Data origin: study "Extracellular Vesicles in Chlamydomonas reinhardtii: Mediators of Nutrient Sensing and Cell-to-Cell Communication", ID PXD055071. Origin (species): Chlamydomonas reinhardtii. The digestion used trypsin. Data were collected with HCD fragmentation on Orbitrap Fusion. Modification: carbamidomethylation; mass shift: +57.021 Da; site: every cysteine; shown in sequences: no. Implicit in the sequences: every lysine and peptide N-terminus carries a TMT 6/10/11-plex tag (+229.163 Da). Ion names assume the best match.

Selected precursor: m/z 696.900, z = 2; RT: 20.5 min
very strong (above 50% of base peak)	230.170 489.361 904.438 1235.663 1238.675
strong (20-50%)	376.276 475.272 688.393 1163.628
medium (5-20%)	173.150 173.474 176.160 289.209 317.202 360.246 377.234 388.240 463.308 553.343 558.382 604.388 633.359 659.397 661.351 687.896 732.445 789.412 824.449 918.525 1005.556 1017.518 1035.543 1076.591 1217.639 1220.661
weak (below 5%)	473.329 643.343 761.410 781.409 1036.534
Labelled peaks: y1 (376.276), y2 (489.361), y3 (604.388), y4 (732.445), y5 (918.525), y6 (1005.556), y7 (1076.591), b1 (317.202), b2 (388.240), b3 (475.272), b4 (661.351), b5 (789.412), b6 (904.438), b7 (1017.518), b4-H2O (643.343), a1 (289.209), a2 (360.246), a4 (633.359), a5 (761.410), p-H2O 2+ (687.896), intact tag (230.170), p-H2O 2+ isotope (688.393)
Possible identities:
#1 SASWQDLK 99%
Modifications: only the fixed ones | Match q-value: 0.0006 | Protein match: RRM domain-containing protein (CHLRE_06g278239v5, A8J8W6) | Position in protein: 143-150 | Organism: Chlamydomonas reinhardtii